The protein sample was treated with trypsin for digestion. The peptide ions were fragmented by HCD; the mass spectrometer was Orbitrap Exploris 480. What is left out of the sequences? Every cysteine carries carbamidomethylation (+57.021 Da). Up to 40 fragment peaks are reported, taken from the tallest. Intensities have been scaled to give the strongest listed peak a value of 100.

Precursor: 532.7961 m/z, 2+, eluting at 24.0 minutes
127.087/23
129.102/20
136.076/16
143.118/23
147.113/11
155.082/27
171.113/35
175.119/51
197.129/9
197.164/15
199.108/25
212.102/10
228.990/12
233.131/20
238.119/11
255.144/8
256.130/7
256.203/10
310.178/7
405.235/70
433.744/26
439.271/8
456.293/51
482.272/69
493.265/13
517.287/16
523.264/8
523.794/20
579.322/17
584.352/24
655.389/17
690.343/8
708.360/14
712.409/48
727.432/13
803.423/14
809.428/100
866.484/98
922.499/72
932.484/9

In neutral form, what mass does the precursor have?
It is 1063.578 Da, since (m/z − 1.00728) × 2 gives that value.

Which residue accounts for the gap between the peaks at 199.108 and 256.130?
The step is 57.022; glycine (G) has residue mass 57.021 and matches it.

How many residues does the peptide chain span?
11 residues in total.

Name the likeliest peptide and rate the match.
TPGPGAQPAIR
How sure: 99%
Other contenders: n/a

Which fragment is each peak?
127.087 internal-PG-CO, 155.082 internal-PG, 171.113 a2, 175.119 y1, 199.108 b2, 212.102 internal-GPG, 238.119 b3-H2O, 256.130 b3, 405.235 y8 2+, 433.744 y9 2+, 439.271 y4-NH3, 456.293 y4, 482.272 y10 2+, 523.794 precursor-H2O 2+, 584.352 y5, 655.389 y6, 712.409 y7, 866.484 y9

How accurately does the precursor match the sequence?
Expected m/z 532.7960; deviation +0.2 ppm.

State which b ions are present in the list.
b2 and b3.

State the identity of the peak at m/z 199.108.
It is b2 at m/z 199.108: the first 2 residues (TP), charge 1+.

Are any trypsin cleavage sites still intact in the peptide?
Missed cleavages: none.